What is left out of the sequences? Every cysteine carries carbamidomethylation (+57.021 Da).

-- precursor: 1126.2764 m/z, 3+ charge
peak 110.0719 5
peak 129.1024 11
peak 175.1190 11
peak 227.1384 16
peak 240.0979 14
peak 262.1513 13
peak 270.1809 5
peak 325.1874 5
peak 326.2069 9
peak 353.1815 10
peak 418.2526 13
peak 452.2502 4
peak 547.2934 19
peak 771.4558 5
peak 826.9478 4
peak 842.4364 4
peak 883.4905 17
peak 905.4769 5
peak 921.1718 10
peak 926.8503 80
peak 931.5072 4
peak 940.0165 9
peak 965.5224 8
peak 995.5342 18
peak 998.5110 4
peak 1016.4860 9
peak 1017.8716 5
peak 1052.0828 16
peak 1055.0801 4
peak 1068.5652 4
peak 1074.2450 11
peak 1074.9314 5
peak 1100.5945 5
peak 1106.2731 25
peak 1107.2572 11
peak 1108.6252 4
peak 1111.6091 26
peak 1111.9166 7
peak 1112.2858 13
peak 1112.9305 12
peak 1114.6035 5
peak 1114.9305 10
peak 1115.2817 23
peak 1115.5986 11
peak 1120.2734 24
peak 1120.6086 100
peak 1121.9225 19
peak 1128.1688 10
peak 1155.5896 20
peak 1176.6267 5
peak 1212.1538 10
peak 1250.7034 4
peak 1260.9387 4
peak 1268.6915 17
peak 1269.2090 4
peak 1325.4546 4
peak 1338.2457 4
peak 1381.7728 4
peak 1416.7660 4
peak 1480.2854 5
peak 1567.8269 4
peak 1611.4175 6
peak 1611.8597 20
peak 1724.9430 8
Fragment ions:
immonium H: 110.0719
y1: 175.1190
b2: 227.1384
y2: 262.1513
b3: 326.2069
y3: 418.2526
y4: 547.2934
y13^2: 826.9478
b8: 842.4364
y14^2: 883.4905
b17^2: 931.5072
b18^2: 995.5342
y8-NH3: 1016.4860
y26^3: 1017.8716
b19^2: 1052.0828
y17^2: 1055.0801
b20^2: 1108.6252
y18^2: 1111.6091
parent-H2O^3: 1120.2734
parent-NH3^3: 1120.6086
b11: 1155.5896
b12: 1268.6915
b13: 1381.7728
b26^2: 1480.2854
b15: 1611.8597
b16: 1724.9430
Peptide: (+42.01)-ALVSADSRIAELLTELHQLIKQTQEERSR
Certainty: 0.99
Mass error: -1.1 ppm
Matched intensity: 50%
Bond coverage: 16 of 28
Taxon: Homo sapiens
Neutral mass: 3375.807 Da
Stretches of unproven order: A1-L2, S4-R8, I9-E11, T14-E15, K21-E25

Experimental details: The sample comes from Homo sapiens. Digest: trypsin. Fragmentation technique: HCD.